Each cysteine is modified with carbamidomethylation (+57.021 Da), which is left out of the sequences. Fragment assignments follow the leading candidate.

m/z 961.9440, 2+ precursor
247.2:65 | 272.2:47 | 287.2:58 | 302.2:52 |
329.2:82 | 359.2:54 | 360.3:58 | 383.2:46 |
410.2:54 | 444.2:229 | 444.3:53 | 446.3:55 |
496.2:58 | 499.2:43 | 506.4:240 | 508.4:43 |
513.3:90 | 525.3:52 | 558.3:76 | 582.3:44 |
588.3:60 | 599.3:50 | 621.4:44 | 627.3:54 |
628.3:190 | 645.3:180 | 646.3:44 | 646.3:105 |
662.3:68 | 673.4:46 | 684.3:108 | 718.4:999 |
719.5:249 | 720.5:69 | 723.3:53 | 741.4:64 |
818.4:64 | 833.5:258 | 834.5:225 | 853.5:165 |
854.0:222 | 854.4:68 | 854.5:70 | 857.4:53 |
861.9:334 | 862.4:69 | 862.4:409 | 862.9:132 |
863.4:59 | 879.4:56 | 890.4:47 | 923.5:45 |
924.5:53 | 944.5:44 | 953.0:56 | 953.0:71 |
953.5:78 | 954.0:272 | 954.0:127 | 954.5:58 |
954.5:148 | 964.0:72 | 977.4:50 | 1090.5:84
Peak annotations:
359.2	y3 +LVK
506.4	y4 +F
621.4	y5 +D
718.4	y6 +P
833.5	y7 +D
861.9	y15²⁺
329.2	b3 +SLQ
444.2	b4 +D
558.3	b5 +N
645.3	b6 +S
862.4	b8 +GC
977.4	b9 +D
1090.5	b10 +L
627.3	b6-H2O
628.3	b6-NH3
684.3	b7-H2O
953.0	precursor-H2O²⁺
646.3	b6 13C
719.5	y6 13C
Call: SLQDNSGCDLDPDFLVK
Confidence: near certain, 99%
Modified residues: only the fixed ones; Precursor error: +0.4 ppm; Explained intensity: 52%; Bonds covered: 12 of 16; Taxon: Saccharomyces cerevisiae; Termini: one end was not made by the enzyme

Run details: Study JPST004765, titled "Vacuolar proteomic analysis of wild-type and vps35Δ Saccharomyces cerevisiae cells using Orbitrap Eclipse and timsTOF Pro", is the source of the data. The specimen is from Saccharomyces cerevisiae. Sample conditions: strain: BY4741; material: isolated vacuoles; genotype: vps35 deletion; time: stationary phase. Peptides were produced with trypsin as the protease. Fragment m/z values are accurate only to about 0.5.